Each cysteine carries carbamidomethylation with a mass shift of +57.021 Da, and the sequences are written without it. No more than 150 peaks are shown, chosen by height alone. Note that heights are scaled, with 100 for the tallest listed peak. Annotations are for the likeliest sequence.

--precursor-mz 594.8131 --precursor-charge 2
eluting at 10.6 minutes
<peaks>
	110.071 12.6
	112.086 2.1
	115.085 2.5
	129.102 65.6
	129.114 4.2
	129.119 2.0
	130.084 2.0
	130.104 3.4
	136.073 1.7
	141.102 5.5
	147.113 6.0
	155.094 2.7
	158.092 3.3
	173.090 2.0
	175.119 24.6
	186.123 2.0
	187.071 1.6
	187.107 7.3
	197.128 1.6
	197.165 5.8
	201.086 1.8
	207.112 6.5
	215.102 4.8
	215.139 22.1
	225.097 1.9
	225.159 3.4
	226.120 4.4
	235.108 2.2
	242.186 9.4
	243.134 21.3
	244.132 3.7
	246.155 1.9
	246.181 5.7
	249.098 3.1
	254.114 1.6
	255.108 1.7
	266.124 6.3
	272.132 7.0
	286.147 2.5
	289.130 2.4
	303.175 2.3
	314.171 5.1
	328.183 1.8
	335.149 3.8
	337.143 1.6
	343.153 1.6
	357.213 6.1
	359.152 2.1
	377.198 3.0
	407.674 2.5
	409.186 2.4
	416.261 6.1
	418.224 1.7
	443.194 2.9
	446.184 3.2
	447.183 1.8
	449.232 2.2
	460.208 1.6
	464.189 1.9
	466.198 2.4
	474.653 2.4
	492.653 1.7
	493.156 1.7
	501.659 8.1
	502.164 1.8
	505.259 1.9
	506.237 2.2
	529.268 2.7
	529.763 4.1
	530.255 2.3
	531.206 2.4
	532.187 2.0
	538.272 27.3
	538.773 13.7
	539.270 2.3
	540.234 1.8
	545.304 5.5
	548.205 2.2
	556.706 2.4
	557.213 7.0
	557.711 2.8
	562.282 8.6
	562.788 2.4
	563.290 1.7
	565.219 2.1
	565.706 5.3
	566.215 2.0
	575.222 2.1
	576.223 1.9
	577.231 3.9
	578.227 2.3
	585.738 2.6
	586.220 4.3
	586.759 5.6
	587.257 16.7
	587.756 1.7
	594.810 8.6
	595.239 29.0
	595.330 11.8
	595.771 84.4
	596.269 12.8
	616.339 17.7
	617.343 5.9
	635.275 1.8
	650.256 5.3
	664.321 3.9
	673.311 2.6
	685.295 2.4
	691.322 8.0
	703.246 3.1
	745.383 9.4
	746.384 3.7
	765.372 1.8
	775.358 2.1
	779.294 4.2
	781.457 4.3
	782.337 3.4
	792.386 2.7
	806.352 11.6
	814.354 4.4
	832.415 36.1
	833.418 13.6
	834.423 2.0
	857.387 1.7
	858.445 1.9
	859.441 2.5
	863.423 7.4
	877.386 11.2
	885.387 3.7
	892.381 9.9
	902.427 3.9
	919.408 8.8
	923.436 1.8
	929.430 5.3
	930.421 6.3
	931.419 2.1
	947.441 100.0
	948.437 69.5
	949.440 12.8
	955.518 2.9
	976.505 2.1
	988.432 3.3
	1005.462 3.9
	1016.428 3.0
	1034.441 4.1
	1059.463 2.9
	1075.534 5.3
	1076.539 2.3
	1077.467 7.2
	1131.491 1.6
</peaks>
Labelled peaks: y1 +R = 175.119; y2 +Q = 303.175; y3 +L = 416.261; y4 +E = 545.304; y5 +A = 616.339; y6 +E = 745.383; y7 +S = 832.415; y8 +D = 947.441; y9 +K = 1075.534; y9(2+) = 538.272; b2 +LK = 242.186; b3 +D = 357.213; y1-NH3 = 158.092; y2-NH3 = 286.147; y8-H2O = 929.430; y8-NH3 = 930.421; y9-H2O(2+) = 529.268; y9-NH3(2+) = 529.763; b2-NH3 = 225.159; precursor(2+) = 594.810; AEL internal = 314.171; imm. R-NH3 = 112.086; imm. R = 129.114; y9(2+) iso1 = 538.773; y9(2+) iso2 = 539.270; y5 iso1 = 617.343; y6 iso1 = 746.384; y7 iso1 = 833.418; y7 iso2 = 834.423; y8-NH3 iso1 = 931.419; y8 iso1 = 948.437; y8 iso2 = 949.440; y9 iso1 = 1076.539
Interpretation: LKDSEAELQR
P(correct): 0.99
Close rivals: none found
PTMs: none
Mass error: -2.5 ppm
Intensity explained: 40%
Precursor neutral mass: 1187.612 Da
Residues the ladder does not order: none

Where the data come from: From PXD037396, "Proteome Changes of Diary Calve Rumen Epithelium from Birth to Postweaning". The sample was obtained from Bos taurus. Experimental condition: strain: Holstein; material: rumen epithelium. Protease: trypsin. Fragmentation: HCD; instrument: Q Exactive HF.